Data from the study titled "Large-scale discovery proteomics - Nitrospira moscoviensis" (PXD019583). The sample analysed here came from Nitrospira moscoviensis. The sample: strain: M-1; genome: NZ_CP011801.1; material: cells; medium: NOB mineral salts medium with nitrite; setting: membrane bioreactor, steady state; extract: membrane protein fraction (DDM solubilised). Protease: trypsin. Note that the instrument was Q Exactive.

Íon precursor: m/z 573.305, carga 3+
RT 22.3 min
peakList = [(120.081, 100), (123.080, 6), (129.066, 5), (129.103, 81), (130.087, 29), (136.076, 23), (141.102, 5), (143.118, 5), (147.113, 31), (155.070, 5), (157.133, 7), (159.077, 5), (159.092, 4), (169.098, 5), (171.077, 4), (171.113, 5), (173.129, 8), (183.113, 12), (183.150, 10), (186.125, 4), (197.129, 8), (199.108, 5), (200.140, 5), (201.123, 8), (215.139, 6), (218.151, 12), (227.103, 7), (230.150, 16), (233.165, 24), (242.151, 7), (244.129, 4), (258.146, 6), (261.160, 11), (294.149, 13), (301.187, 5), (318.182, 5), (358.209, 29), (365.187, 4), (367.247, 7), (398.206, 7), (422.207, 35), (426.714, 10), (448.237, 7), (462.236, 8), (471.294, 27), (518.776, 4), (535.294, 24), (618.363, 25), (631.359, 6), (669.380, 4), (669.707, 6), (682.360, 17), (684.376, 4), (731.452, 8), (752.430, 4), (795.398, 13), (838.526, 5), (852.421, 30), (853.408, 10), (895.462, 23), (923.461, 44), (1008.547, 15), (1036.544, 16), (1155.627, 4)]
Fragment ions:
120.08 → immonium F
129.07 → int GA
129.10 → y1-H2O+
130.09 → y1-NH3+
143.12 → int LG-CO
147.11 → y1+
171.11 → int LG
183.15 → a2+
199.11 → int PE-CO
227.10 → int PE
230.15 → y2-CH4SO+
233.17 → int LF-CO
242.15 → int GAL
261.16 → int LF
294.15 → y2+
301.19 → y3-CH4SO+
318.18 → int FLG
358.21 → y4-CH4SO+
365.19 → y3+
367.25 → b3+
398.21 → b7++
422.21 → y4+
426.71 → b8++
462.24 → b9++
471.29 → y5-CH4SO+
518.78 → b10++
535.29 → y5+
618.36 → y6-CH4SO+
682.36 → y6+
731.45 → y7-CH4SO+
795.40 → b7+
852.42 → b8+
895.46 → a9+
923.46 → b9+
1008.55 → a10+
1036.54 → b10+
Sequence: PLRPESDGALFLGAM(ox)K
Probability: 99%
Formula: C76H124N20O23S
Theoretical neutral mass: 1716.8869 Da
Intensity explained: 79%
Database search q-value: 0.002
Source protein: Putative Nitrite oxidoreductase, alpha subunit (NITMOv2_4538, A0A0K2GJY5)
Protein positions: 350-365
Taxon: Nitrospira moscoviensis
Cleavage: one end was not made by the enzyme